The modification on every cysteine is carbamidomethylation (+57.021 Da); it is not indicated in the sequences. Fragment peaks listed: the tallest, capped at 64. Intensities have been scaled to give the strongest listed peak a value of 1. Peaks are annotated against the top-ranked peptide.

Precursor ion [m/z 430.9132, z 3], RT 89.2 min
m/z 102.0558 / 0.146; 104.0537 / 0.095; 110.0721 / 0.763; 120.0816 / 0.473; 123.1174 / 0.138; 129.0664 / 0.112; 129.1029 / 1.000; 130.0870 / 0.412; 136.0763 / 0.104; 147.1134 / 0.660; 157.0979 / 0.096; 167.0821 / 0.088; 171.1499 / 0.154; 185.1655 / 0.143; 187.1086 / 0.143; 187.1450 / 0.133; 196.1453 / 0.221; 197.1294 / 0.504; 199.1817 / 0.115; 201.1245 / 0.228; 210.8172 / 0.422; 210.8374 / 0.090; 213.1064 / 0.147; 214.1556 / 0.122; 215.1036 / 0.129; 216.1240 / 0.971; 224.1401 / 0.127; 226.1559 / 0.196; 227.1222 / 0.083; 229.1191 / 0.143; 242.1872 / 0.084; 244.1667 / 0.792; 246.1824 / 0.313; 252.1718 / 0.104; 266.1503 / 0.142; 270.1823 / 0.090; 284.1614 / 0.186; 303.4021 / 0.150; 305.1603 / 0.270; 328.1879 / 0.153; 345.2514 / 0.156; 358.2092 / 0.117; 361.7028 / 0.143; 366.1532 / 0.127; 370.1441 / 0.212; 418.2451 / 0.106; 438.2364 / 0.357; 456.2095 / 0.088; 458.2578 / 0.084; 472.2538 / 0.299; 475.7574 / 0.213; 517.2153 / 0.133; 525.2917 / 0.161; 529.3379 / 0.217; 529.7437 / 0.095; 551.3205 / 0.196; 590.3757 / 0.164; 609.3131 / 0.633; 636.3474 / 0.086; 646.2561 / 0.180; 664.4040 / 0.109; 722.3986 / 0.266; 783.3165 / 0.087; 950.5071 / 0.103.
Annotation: 147.1134 = y1 +K, 244.1667 = y2 +P, 358.2092 = y3 +N, 472.2538 = y4 +N, 609.3131 = y5 +H, 305.1603 = y5^2, 722.3986 = y6 +L, 361.7028 = y6^2, 418.2451 = y7^2 +L, 950.5071 = y8 +D, 475.7574 = y8^2, 525.2917 = y9^2 +V, 129.1029 = y1-H2O, 130.0870 = y1-NH3, 226.1559 = y2-H2O, 224.1401 = b2-H2O, 438.2364 = b4-H2O, 551.3205 = b5-H2O, 664.4040 = b6-H2O, 458.2578 = b8-H2O^2, 214.1556 = a2, 187.1086 = internal VD-CO, 201.1245 = internal DL-CO, 215.1036 = internal VD, 229.1191 = internal DL, 328.1879 = internal LVD, 366.1532 = internal HNN, 110.0721 = immonium H
Interpretation: QLVDLLHNNPK (0.99)
Modifications: none | Calculated mass: 1289.7092 Da | Error: +6.6 ppm | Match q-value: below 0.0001 | Order not fixed by the main ion series: Q1-L2

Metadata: In terms of species, the sample is from Drosophila melanogaster. The digestion used trypsin. Fragmentation type: HCD.